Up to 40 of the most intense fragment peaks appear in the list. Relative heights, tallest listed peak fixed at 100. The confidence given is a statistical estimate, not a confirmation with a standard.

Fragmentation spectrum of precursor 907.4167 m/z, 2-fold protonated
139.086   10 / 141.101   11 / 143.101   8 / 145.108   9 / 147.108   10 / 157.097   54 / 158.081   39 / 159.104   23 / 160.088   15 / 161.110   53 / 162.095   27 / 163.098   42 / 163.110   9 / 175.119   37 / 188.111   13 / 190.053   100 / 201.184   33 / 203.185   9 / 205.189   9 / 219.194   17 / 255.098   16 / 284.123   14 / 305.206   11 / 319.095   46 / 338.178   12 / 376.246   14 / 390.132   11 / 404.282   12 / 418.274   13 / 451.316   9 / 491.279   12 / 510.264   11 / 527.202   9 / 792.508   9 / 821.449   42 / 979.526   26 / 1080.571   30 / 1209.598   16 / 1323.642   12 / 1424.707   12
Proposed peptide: [Acetyl]-M[Oxidation]EATNETGTPTLATYR
Certainty: confident, 99%
PTMs: acetylation on the N-terminus and oxidation on M1 | Formula: C75H120N20O30S | Calculated monoisotopic mass: 1812.8200 Da | Precursor error: -0.6 ppm | Cleavages seen: 11 of 15 | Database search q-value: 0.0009 | Protein: Uncharacterized protein (PTTT1_LOCUS24262, A0A8J9X710) | Residues: 1-16 | Order not fixed by the main ion series: G8-T9, P10-L12, A13-T14
Explained peaks:
| m/z | ion |
|---|---|
| 190.053 | b1 |
| 319.095 | b2 |
| 821.449 | y7 |
| 175.119 | y1 |
| 1080.571 | y10 |
| 979.526 | y9 |
| 255.098 | b2-CH4SO |
| 1209.598 | y11 |
| 1424.707 | y13 |
| 338.178 | y2 |
| 1323.642 | y12 |
| 510.264 | y4 |
| 390.132 | b3 |

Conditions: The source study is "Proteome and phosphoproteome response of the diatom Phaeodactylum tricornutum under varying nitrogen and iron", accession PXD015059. The sample comes from Phaeodactylum tricornutum. Sample details: material: cells. Enzyme used for proteolysis: trypsin. Which instrument? LTQ Orbitrap Velos.